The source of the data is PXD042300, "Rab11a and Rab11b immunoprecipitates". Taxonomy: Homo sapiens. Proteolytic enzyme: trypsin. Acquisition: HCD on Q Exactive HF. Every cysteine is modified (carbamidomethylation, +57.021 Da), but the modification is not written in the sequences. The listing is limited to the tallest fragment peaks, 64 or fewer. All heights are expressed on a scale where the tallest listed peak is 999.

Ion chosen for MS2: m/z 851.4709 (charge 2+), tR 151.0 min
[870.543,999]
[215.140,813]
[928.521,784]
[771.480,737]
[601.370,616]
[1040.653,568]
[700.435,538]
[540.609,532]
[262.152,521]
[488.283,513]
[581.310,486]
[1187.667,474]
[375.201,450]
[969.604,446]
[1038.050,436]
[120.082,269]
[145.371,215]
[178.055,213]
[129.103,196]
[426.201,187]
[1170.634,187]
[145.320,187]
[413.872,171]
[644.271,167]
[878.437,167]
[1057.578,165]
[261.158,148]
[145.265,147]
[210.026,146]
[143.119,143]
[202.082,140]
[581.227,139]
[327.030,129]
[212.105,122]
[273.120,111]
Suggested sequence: EISGGAM(ox)AVVAVLLNNK
Probability correct: 0.99
Next best: none
Elemental formula: C73H128N20O24S | Calculated mass: 1700.9131 Da | Precursor error: +8.3 ppm | Cleavages seen: 10 of 16 | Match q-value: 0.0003 | Species: Homo sapiens | Neutral mass: 1700.927 Da | Residues the ladder does not order: E1-A6, N16-K17
Fragment annotation:
870.543: y8
215.140: a2
771.480: y7
601.370: y5
1040.653: y10
700.435: y6
488.283: y4
1187.667: y11
375.201: y3
969.604: y9
129.103: y1-18
426.201: b5-18
644.271: b7-18
261.158: y2
202.082: internal SGG
273.120: internal SGGA